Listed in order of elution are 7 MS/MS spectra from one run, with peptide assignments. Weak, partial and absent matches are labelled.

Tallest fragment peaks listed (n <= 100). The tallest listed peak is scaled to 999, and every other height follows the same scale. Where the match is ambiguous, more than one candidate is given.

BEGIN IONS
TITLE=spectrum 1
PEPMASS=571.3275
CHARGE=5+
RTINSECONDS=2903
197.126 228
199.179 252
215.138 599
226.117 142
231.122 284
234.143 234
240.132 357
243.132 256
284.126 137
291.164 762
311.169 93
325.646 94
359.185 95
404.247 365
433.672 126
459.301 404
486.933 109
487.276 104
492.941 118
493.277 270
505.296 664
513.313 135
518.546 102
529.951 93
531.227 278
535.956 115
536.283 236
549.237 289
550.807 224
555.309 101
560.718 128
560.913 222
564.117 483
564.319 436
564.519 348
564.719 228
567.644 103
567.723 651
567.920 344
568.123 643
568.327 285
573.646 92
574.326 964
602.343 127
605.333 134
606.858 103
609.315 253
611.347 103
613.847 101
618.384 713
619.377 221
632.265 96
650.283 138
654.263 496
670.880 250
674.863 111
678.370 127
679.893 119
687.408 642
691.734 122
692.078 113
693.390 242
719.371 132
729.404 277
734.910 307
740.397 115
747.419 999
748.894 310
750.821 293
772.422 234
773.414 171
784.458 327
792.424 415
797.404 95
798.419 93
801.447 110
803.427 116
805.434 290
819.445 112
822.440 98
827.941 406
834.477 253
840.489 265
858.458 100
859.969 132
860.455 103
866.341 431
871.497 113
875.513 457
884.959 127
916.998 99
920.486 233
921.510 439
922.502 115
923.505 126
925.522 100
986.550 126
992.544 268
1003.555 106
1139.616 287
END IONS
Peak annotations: 234.143 = y2+ +SK, 291.164 = y3+ +G, 404.247 = y4+ +I, 505.296 = y5+ +T, 618.384 = y6+ +L, 747.419 = y7+ +E, 875.513 = y8+ +K, 679.893 = y12++, 284.126 = b5++, 925.522 = b16++, 729.404 = y7-H2O+, 986.550 = y9-NH3+, 493.277 = y9-H2O++, 606.858 = y11-NH3++, 670.880 = y12-H2O++, 549.237 = b5-H2O+, 650.283 = b6-H2O+, 325.646 = b6-H2O++, 674.863 = b12-H2O++, 803.427 = b14-H2O++, 859.969 = b15-H2O++, 860.455 = b15-NH3++, 916.998 = b16-NH3++, 567.723 = precursor-H2O^5, 567.920 = precursor-NH3^5, 568.123 = precursor-NH3^5 isotope, 568.327 = precursor-NH3^5 2nd isotope
Match: EGDKHTLSKKELKELIQKELTIGSK (0.90)
Backbone bonds with an ion: 10 of 24; Protein: Protein S100-A6 (S100A6, P06703); Location: 23-47

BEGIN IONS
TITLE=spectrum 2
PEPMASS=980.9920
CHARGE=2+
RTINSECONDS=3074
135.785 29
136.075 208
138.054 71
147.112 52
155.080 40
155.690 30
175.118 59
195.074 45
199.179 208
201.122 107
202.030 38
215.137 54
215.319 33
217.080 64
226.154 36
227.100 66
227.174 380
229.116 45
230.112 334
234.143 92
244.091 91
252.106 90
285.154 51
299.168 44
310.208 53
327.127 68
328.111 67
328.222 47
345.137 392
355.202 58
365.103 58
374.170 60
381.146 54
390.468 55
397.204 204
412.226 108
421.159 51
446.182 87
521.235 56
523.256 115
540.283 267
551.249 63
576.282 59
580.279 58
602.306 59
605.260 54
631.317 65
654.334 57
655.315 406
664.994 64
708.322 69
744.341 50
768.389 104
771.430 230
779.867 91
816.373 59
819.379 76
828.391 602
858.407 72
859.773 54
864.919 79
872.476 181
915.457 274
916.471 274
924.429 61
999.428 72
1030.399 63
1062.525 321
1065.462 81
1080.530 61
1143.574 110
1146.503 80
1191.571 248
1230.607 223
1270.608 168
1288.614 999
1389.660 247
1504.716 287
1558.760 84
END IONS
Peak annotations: 147.112 = y1+ +K, 355.202 = y3+ +HA, 412.226 = y4+ +G, 540.283 = y5+ +Q, 655.315 = y6+ +D, 768.389 = y7+ +I, 915.457 = y8+ +F, 1062.525 = y9+ +F, 1191.571 = y10+ +E, 1288.614 = y11+ +P, 1389.660 = y12+ +T, 1504.716 = y13+ +D, 227.174 = b2+ +IL, 328.222 = b3+ +T, 201.122 = y2-NH3+, 523.256 = y5-NH3+, 1270.608 = y11-H2O+, 744.341 = y13-NH3++, 858.407 = y15-H2O++, 310.208 = b3-H2O+, 654.334 = b6-H2O+, 199.179 = a2+, 215.137 = int LT, 217.080 = int DT, 227.100 = int PE, 229.116 = int ID, 230.112 = int TQ, 244.091 = int QD, 327.127 = int TQD-H2O, 345.137 = int TQD, 374.170 = int PEF, 446.182 = int TQDT, 521.235 = int PEFF
Match: ILTQDTPEFFIDQGHAK isolated at M+1 (0.65) / ILTQ[+0.9840]DTPEFFIDQGHAK (0.25)
Protein: BPI fold-containing family B member 1 (BPIFB1, Q8TDL5); Location: 340-356

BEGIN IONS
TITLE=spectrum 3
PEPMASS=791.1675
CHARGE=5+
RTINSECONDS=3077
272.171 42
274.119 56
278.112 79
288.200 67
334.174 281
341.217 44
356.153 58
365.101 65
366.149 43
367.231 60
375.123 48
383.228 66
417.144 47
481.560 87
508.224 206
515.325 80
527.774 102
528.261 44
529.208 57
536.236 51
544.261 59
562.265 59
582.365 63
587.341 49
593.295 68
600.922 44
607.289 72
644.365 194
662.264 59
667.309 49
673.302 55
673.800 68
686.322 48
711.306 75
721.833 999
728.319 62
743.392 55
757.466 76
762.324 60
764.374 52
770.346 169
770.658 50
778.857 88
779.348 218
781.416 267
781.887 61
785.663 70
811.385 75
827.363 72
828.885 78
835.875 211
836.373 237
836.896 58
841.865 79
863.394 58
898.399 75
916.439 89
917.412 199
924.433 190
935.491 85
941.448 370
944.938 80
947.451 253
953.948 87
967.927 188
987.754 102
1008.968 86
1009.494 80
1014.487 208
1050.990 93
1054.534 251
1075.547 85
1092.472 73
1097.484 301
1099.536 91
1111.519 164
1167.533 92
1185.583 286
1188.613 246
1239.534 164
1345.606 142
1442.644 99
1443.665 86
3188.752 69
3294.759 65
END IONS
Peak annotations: 288.200 = y2+ +IR, 515.325 = y4+ +NL, 644.365 = y5+ +E, 781.416 = y6+ +H, 941.448 = y7+ +C[+57.0215], 1054.534 = y8+ +L, 527.774 = y8++, 1185.583 = y9+ +M, 593.295 = y9++, 1345.606 = y10+ +C[+57.0215], 673.302 = y10++, 1442.644 = y11+ +P, 721.833 = y11++, 481.560 = y11+++, 778.857 = y12++ +N, 835.875 = y13++ +N, 917.412 = y14++ +Y, 967.927 = y15++ +T, 334.174 = b3+ +IGY, 607.289 = b5+ +LC[+57.0215], 947.451 = b8+ +PKD, 1188.613 = b10+ +LK, 916.439 = b16++, 944.938 = b17++ +G, 1008.968 = b18++ +Q, 924.433 = y7-NH3+, 770.346 = y12-NH3++, 827.363 = y13-NH3++, 686.322 = b6-H2O+, 764.374 = b13-NH3++, 1050.990 = b19-NH3++, 274.119 = int LC[+57.0215], 278.112 = int YN, 341.217 = int NLI, 673.800 = y10++ isotope, 836.373 = y13++ isotope
Match: IGYLC[+57.0215]PKDLKPVC[+57.0215]GDDGQTYNNPC[+57.0215]MLC[+57.0215]HENLIR isolated at M+1 (0.90)
Backbone bonds with an ion: 19 of 32; Protein: Serine protease inhibitor Kazal-type 5 (SPINK5, Q9NQ38); Location: 1002-1034

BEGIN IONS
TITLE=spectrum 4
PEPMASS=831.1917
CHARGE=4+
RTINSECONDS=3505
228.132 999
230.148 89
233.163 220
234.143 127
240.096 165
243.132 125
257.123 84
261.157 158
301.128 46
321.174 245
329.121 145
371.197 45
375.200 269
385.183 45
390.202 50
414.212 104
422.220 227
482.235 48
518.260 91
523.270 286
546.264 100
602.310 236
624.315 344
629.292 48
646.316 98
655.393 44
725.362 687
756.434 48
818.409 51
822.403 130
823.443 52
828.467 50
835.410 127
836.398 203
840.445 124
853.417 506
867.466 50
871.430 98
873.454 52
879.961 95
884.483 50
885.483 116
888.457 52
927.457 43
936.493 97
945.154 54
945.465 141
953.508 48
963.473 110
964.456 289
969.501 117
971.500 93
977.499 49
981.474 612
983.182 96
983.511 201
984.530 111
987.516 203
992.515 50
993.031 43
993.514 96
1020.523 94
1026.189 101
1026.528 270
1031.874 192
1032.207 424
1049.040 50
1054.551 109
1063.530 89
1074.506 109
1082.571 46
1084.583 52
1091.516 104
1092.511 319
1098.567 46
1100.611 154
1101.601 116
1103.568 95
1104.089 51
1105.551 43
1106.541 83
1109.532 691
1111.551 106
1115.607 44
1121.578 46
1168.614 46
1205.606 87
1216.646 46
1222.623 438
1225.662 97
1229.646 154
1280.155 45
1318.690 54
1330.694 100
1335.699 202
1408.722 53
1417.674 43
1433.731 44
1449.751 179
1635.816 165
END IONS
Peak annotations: 234.143 = y2+ +SK, 321.174 = y3+ +S, 422.220 = y4+ +T, 523.270 = y5+ +T, 624.315 = y6+ +T, 725.362 = y7+ +T, 853.417 = y8+ +Q, 981.474 = y9+ +Q, 1109.532 = y10+ +Q, 1222.623 = y11+ +L, 1335.699 = y12+ +L, 1449.751 = y13+ +N, 1635.816 = y14+ +W, 818.409 = y14++, 1103.568 = y19++, 945.154 = y24+++, 1031.874 = y26+++ +FL, 228.132 = b2+ +VQ, 375.200 = b3+ +F, 936.493 = b15++, 993.514 = b16++ +N, 823.443 = b20+++, 835.410 = y8-H2O+, 836.398 = y8-NH3+, 963.473 = y9-H2O+, 964.456 = y9-NH3+, 482.235 = y9-H2O++, 1091.516 = y10-H2O+, 1092.511 = y10-NH3+, 546.264 = y10-H2O++, 1205.606 = y11-NH3+, 1318.690 = y12-NH3+, 1280.155 = y22-NH3++, 1408.722 = y24-NH3++, 1225.662 = b20-H2O++, 230.148 = int TK, 233.163 = int FL-CO, 243.132 = int LE, 257.123 = int QQ, 261.157 = int FL, 301.128 = int WN, 385.183 = int QQQ, 390.202 = int FLE, 414.212 = int WNL, 518.260 = int QFLE, 1032.207 = y26+++ isotope
Match: VQFLEQQNKVLETKWNLLQQQTTTTSSK isolated at M+1 (0.90)
Backbone bonds with an ion: 17 of 27; Protein: Keratin, type II cytoskeletal 4 (KRT4, P19013); Location: 155-182

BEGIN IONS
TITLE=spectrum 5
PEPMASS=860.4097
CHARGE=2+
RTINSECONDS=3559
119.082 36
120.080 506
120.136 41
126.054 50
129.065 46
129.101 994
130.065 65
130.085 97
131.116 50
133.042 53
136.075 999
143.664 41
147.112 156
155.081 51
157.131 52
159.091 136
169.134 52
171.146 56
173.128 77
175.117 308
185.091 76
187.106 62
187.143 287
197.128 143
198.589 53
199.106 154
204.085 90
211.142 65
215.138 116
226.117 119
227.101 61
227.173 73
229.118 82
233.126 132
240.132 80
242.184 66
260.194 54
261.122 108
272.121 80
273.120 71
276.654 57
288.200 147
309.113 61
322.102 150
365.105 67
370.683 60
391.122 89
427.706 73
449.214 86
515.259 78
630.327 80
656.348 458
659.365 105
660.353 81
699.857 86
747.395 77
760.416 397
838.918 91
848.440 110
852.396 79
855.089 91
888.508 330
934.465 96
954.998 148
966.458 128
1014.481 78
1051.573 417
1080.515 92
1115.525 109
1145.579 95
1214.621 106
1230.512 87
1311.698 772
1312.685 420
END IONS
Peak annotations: 175.117 = y1+ +R, 288.200 = y2+ +L, 659.365 = y5+ +IEE, 760.416 = y6+ +T, 888.508 = y7+ +K, 1051.573 = y8+ +Y, 1214.621 = y9+ +Y, 1311.698 = y10+ +P, 656.348 = y10++, 699.857 = y11++ +S, 322.102 = b2+ +[+43.0058]-DY, 391.122 = b3-H2O+, 136.075 = imm(Y)
Match: [+43.0058]-DYSPYYKTIEELR (0.90)
Backbone bonds with an ion: 9 of 12; Protein: Keratin, type I cytoskeletal 13 (KRT13, P13646); Location: 151-163

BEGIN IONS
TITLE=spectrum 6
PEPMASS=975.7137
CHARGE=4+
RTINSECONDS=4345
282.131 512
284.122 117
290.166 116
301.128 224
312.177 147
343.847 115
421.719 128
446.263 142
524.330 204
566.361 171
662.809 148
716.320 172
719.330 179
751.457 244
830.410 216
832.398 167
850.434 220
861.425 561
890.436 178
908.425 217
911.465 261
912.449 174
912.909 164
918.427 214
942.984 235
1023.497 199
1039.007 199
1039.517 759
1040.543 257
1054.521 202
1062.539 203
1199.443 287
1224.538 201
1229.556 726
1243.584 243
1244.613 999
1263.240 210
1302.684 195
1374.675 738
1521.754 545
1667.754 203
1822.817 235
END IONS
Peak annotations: 312.177 = y2+ +HR, 524.330 = y4+ +LV, 751.457 = y7+ +GGI, 911.465 = y8+ +C[+57.0215], 1374.675 = y12+, 1521.754 = y13+ +F, 1039.007 = y18++, 1244.613 = y21++ +PWQ, 1229.556 = y31+++, 1822.817 = b15+, 301.128 = int GGW, 1039.517 = y18++ isotope
Match: IVGGWEC[+57.0215]EQHSQPWQAALYHFSTFQC[+57.0215]GGILVHR isolated at M+1 (0.85)
Backbone bonds with an ion: 9 of 32; Protein: Kallikrein-1 (KLK1, P06870); Location: 25-57

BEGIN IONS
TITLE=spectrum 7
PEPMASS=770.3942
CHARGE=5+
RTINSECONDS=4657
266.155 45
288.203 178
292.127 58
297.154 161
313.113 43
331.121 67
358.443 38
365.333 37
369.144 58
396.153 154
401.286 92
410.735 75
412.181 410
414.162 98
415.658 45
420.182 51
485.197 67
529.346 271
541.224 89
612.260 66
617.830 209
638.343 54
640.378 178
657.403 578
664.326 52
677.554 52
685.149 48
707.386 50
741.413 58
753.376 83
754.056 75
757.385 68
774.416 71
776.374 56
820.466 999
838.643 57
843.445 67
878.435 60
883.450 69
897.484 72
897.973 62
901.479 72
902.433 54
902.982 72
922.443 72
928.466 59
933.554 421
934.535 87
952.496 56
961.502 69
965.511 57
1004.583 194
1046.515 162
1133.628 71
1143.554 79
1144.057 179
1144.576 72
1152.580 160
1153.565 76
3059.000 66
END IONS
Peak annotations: 288.203 = y2+ +LR, 401.286 = y3+ +L, 529.346 = y4+ +Q, 657.403 = y5+ +Q, 820.466 = y6+ +Y, 410.735 = y6++, 933.554 = y7+ +L, 1004.583 = y8+ +A, 1133.628 = y9+ +E, 331.121 = b3+ +ESN, 1152.580 = b21++, 640.378 = y5-NH3+, 313.113 = b3-H2O+, 414.162 = b4-H2O+, 485.197 = b5-H2O+, 1143.554 = b21-H2O++, 1144.057 = b21-NH3++, 292.127 = int YQ, 297.154 = int PAQ, 412.181 = int PAQD, 541.224 = int PAQDE, 612.260 = int PAQDEA
Match: ESNTAGNDVFHKFSAFIKNPVPAQDEALYQQLLR (0.90)
Backbone bonds with an ion: 10 of 33; Protein: Chloride intracellular channel protein 3 (CLIC3, O95833); Location: 100-133

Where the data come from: The sample was sourced from Homo sapiens. Conditions of this sample: material: urine; method: MStern blot, Q Exactive, 75 min gradient, DDA. The protease here was trypsin. The technique used to fragment the peptides was HCD.